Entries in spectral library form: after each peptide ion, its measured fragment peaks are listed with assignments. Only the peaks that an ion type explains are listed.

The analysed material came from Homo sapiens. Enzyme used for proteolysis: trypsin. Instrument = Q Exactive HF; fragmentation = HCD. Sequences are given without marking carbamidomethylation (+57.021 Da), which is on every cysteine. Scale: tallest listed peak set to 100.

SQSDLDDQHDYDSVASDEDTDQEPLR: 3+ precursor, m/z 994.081
-----
1304.560 | 100 = y11
1375.599 | 93 = y12
216.098 | 90 = b2
385.257 | 65 = y3
973.460 | 65 = y8
1102.498 | 53 = y9
858.437 | 49 = y7
1217.526 | 48 = y10
642.356 | 40 = y5
744.782 | 30 = b13-H2O++
757.389 | 30 = y6
1383.092 | 24 = y24++
175.119 | 24 = y1
514.299 | 23 = y4
199.071 | 16 = b2-NH3
753.790 | 15 = b13++
1488.557 | 15 = b13-H2O
303.131 | 13 = b3
1676.676 | 13 = b15
1506.552 | 13 = b13
1374.560 | 12 = y24-NH3++
1419.527 | 12 = b12
710.272 | 12 = b12++
418.156 | 11 = b4
1561.703 | 11 = y14
1357.594 | 10 = y12-H2O
1084.498 | 10 = y9-H2O
1286.539 | 10 = y11-H2O
625.334 | 9 = y5-NH3
1587.592 | 9 = b14-H2O
701.757 | 9 = b12-NH3++
203.066 | 9 = int. SD
1605.635 | 9 = b14
1474.662 | 8 = y13
794.311 | 8 = b14-H2O++
1085.488 | 7 = y9-NH3
-----
Estimated confidence: near certain, 99%

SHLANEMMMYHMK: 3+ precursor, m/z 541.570
-----
104.053 | 100 = immonium M
652.307 | 69 = b6
225.099 | 50 = b2
840.357 | 46 = y6
110.072 | 44 = immonium H
709.317 | 40 = y5
129.103 | 35 = y1-H2O
338.182 | 33 = b3
415.213 | 33 = y3
136.076 | 32 = immonium Y
432.170 | 31 = int. MYH
578.276 | 27 = y4
523.264 | 26 = b5
147.113 | 25 = y1
102.056 | 23 = immonium E
301.129 | 19 = int. YH
783.343 | 19 = b7
409.222 | 18 = b4
563.212 | 17 = int. MMYH
278.153 | 15 = y2
269.107 | 14 = int. HM
244.093 | 13 = int. NE
130.087 | 11 = y1-NH3
624.311 | 9 = a6
971.401 | 7 = y7
197.103 | 6 = a2
-----
Estimated confidence: near certain, 99%

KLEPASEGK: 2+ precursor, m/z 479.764
-----
129.103 | 100 = y1-H2O
588.297 | 37 = y6
147.113 | 34 = y1
830.430 | 19 = y8
717.347 | 18 = y7
699.335 | 16 = y7-H2O
204.135 | 15 = y2
130.087 | 14 = y1-NH3
102.055 | 10 = immonium E
471.245 | 9 = p-NH3++
420.210 | 7 = y4
385.174 | 6 = int. EPAS
371.225 | 5 = b3
242.186 | 5 = b2
-----
Estimated confidence: near certain, 99%

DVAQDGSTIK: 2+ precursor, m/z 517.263
-----
187.108 | 100 = a2
129.103 | 56 = y1-H2O
819.421 | 46 = y8
147.113 | 34 = y1
215.103 | 32 = b2
620.325 | 27 = y6
505.298 | 15 = y5
748.389 | 11 = y7
101.071 | 11 = immonium Q
731.353 | 10 = y7-NH3
130.087 | 10 = y1-NH3
-----
Estimated confidence: near certain, 99%

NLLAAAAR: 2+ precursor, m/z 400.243
-----
200.139 | 100 = a2
175.119 | 99 = y1
572.354 | 98 = y6
459.269 | 82 = y5
228.134 | 30 = b2
388.231 | 29 = y4
341.219 | 14 = b3
158.093 | 13 = y1-NH3
229.130 | 8 = y2-NH3
317.191 | 7 = y3
-----
Estimated confidence: near certain, 99%